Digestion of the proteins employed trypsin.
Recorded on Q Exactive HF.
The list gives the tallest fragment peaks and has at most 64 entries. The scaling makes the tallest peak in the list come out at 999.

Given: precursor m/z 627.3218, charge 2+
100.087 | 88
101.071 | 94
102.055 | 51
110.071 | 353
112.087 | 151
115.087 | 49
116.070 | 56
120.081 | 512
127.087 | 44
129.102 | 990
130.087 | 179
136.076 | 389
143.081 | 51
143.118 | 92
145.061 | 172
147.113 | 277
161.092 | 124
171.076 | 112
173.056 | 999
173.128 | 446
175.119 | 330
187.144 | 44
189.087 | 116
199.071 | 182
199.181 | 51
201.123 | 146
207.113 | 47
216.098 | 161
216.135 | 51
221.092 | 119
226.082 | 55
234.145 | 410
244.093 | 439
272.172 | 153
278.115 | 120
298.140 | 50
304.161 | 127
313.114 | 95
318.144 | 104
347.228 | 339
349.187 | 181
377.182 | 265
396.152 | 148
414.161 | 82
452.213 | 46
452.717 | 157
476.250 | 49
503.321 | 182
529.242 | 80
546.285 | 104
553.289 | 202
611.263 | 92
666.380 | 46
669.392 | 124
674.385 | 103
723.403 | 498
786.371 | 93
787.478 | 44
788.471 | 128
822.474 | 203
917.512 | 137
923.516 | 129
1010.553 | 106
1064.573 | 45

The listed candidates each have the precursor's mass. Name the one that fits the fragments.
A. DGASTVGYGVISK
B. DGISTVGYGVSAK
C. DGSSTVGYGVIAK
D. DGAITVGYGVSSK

Option A: DGASTVGYGVISK. Matched b and y ions per candidate: 11 for A, 2 for B, 2 for C and 5 for D.

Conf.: confident, 99%
Assigned peaks:
ion	m/z
y1-18	129.102
y1-17	130.087
imm Y	136.076
a2	145.061
y1	147.113
int(ST-28)	161.092
int(ST-18)	171.076
b2	173.056
int(TV-28)	173.128
int(ST)	189.087
int(TV)	201.123
a3	216.098
y2-18	216.135
int(GY)	221.092
b3-18	226.082
y2	234.145
b3	244.093
int(GYG)	278.115
b4-18	313.114
y3	347.228
int(VGYG)	377.182
b5-18	414.161
y5	503.321
y6	666.380
y7	723.403
y8	822.474
y9	923.516
y10	1010.553